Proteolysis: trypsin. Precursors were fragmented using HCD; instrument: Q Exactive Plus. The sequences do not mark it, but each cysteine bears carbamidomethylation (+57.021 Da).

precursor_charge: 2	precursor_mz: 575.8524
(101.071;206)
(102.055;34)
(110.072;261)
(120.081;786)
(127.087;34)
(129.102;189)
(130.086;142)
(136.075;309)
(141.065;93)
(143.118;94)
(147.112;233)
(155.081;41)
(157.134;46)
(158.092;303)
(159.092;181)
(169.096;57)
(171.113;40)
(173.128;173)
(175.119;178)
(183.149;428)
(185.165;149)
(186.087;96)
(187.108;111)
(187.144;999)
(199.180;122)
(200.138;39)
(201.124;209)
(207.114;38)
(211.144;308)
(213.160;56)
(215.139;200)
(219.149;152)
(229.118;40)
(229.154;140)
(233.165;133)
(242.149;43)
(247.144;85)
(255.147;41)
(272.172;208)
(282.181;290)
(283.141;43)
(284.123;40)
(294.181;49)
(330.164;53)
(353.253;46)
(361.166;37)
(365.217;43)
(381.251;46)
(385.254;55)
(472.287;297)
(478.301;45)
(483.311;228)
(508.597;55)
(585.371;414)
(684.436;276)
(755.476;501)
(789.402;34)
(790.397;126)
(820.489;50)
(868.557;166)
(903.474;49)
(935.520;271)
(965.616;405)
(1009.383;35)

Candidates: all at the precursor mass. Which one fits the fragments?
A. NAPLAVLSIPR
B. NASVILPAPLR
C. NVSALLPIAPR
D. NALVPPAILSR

Option A. b and y ions matched: 12 for A, 5 for B, 2 for C and 4 for D.

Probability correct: 0.99
Peak labels:
755.476: y7
585.371: y5
965.616: y9
158.092: a2
472.287: y4
282.181: int APL
684.436: y6
483.311: y9^2
272.172: y2
175.119: y1
868.557: y8
186.087: b2
385.254: y3
381.251: int PLAV
283.141: b3
255.147: a3